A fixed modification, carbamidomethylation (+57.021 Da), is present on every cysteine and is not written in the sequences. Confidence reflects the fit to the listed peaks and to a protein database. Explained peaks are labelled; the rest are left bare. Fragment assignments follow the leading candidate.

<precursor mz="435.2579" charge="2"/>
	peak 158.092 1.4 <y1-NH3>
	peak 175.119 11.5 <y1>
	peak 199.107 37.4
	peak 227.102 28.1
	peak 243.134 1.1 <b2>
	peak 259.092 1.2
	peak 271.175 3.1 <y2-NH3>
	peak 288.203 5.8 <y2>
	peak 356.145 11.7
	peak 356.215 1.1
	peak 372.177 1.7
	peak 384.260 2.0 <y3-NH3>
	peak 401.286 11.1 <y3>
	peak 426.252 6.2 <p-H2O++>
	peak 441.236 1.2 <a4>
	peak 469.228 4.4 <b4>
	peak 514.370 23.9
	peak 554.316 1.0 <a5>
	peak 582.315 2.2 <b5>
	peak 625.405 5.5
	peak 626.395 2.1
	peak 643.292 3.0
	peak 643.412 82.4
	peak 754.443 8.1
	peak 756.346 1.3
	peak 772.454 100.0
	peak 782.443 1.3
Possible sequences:
#1 Q[+0.9840]LPELIR - 0.70

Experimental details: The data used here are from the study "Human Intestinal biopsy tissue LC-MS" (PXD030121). The sample derives from Homo sapiens. The sample: material: colon biopsy tissue; clinical group: severe ulcerative colitis; treatment: none (no infliximab history). The digesting enzyme was trypsin. MS/MS on Orbitrap Exploris 480, fragmentation by HCD.